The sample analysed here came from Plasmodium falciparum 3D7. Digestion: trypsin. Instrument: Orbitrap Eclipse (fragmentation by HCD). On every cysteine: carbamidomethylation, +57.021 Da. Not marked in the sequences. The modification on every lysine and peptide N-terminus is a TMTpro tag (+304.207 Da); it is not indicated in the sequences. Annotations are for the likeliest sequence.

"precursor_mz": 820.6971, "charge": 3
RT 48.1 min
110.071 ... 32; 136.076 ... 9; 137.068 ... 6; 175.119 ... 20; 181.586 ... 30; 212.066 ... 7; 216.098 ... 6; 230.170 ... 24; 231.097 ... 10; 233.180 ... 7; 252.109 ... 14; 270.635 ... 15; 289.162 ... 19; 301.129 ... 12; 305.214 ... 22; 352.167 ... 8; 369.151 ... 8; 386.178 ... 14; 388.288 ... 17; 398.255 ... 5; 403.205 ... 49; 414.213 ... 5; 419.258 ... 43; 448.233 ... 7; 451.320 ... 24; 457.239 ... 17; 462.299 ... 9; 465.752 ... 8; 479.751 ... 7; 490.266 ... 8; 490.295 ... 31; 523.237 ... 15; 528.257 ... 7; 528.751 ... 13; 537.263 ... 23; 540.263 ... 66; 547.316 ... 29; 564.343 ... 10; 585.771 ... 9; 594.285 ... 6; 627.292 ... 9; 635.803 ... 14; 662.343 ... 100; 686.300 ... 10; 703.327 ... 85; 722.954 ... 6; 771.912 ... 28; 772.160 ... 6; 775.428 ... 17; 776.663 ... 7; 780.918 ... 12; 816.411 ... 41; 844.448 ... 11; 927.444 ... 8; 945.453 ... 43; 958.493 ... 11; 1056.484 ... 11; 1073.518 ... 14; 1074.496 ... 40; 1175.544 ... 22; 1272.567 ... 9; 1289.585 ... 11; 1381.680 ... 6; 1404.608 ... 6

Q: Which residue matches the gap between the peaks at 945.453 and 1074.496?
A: Gap 129.043: glutamate (E), residue mass 129.043.

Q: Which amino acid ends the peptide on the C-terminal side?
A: Arginine, written R.

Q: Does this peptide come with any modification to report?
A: Yes, list phosphorylation on S6.

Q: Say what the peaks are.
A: 110.071 [H immonium]; 136.076 [Y immonium]; 175.119 [y_1]; 216.098 [NT internal]; 231.097 [TE internal]; 252.109 [HN internal]; 270.635 [y_4^2]; 289.162 [y_2]; 301.129 [YH internal]; 305.214 [whole tag]; 352.167 [y_5^2]; 386.178 [y_3-17]; 403.205 [y_3]; 414.213 [IYH internal]; 419.258 [b_1]; 462.299 [a_2]; 490.295 [b_2]; 523.237 [y_4-17]; 528.257 [IYHN internal]; 528.751 [y_8-18^2]; 540.263 [y_4]; 547.316 [b_3]; 662.343 [b_4]; 686.300 [y_5-17]; 703.327 [y_5]; 775.428 [b_5]; 816.411 [y_6]; 844.448 [b_6-98]; 927.444 [y_7-18]; 945.453 [y_7]; 958.493 [b_7-98]; 1073.518 [b_8-98]; 1074.496 [y_8]; 1175.544 [y_9]; 1272.567 [y_10-17]; 1289.585 [y_10]; 1404.608 [y_11]

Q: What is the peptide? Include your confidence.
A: NAGDLS(ph)NDNTEEIYHNNR
Probability correct: 0.99

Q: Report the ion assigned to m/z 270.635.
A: mz=270.635; ion=y_4^2; description=the last 4 residues (HNNR), charge 2+

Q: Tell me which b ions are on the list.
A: b1, b2, b3, b4 and b5.

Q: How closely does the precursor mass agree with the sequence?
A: The theoretical m/z is 820.6964, which gives an error of +0.8 ppm.